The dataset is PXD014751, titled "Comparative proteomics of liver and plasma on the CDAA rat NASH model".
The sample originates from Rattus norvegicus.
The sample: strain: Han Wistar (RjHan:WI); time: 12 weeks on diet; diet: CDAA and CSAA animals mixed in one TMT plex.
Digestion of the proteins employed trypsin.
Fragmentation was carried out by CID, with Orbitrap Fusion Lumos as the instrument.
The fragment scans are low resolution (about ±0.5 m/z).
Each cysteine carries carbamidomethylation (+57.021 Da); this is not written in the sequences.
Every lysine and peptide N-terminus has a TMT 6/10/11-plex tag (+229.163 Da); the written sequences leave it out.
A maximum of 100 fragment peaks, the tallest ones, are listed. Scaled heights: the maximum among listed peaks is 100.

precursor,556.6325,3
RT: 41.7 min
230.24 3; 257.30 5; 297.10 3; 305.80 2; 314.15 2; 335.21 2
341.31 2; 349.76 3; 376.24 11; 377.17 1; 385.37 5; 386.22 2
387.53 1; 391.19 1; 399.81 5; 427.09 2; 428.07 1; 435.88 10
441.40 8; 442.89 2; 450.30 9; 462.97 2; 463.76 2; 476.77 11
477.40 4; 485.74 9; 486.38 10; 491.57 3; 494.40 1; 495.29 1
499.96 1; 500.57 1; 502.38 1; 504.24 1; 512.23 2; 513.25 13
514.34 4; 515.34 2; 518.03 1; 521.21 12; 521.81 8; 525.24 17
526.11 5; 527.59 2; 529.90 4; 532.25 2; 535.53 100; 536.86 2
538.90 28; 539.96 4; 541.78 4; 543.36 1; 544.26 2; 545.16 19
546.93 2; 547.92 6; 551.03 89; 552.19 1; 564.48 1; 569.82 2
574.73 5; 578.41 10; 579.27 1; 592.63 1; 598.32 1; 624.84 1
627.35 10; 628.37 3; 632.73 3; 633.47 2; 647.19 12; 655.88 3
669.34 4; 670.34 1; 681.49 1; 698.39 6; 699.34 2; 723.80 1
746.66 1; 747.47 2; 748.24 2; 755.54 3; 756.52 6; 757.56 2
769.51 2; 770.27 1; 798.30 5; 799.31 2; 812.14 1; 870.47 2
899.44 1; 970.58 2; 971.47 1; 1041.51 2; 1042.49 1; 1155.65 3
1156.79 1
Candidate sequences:
- NTSHETAANHK (prob. 99%)
Modifications: only the fixed ones
Molecular formula: C64[13C]8H116N20[15N]2O23
Share of listed intensity explained: 43%
Backbone bonds with an ion: 8 of 10
Measured neutral mass: 1666.876 Da
Order not fixed by the main ion series: N1-S3
Fragment annotation:
p-H2O+++	551.03
y2	513.25
b10++	647.19
b8++	521.21
b7-H2O++	476.77
y1	376.24
y6++	435.88
y3	627.35
b9++	578.41
b7++	485.74
b6++	450.30
y4	698.39
b5	798.30
b5++	399.81
y5++	385.37
b4	669.34
y3 iso1	628.37
y4++	349.76
b9	1155.65
y3++	314.15
b8	1041.51
b3	532.25
y4 iso1	699.34
b5 iso1	799.31
y1 iso1	377.17
b9 iso1	1156.79
b4 iso1	670.34
b8 iso1	1042.49